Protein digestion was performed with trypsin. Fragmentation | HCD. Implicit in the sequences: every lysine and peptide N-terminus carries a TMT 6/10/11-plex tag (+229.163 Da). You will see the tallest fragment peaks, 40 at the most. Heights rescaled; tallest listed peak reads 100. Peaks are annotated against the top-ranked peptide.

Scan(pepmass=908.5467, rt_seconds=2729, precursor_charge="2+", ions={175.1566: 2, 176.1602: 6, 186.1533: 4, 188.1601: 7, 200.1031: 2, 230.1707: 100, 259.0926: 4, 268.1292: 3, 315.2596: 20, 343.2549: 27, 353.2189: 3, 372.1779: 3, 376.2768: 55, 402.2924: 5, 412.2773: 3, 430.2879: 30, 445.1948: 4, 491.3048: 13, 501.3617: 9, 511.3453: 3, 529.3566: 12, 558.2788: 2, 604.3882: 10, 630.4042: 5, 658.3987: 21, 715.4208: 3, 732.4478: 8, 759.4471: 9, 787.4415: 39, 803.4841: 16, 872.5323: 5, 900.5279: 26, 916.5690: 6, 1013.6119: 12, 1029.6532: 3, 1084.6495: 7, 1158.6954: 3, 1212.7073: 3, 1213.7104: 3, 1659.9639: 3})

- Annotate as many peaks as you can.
  230.1707  tag ion
376.2768  y1
787.4415  b5
430.2879  b2
343.2549  b1
900.5279  b6
658.3987  b4
315.2596  a1
803.4841  y5
491.3048  y2
1013.6119  b7
529.3566  b3
604.3882  y3
759.4471  a5
501.3617  a3
732.4478  y4
1084.6495  b8
916.5690  y6
872.5323  a6
402.2924  a2
630.4042  a4
259.0926  EE internal
445.1948  SVEE internal
1029.6532  y7
412.2773  b2-H2O
372.1779  EEL internal
1213.7104  b9 isotope
1212.7073  b9
715.4208  y4-NH3
511.3453  b3-H2O
1158.6954  y8
200.1031  AQ internal

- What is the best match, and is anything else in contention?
  LSVEELIAQLDK (prob. 99%)

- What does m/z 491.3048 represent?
  The ion y2 accounts for m/z 491.3048: the last 2 residues (DK), charge 1+.

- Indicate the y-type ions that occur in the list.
  y1, y2, y3, y4, y5, y6, y7 and y8.

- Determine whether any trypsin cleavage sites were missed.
  No site was missed.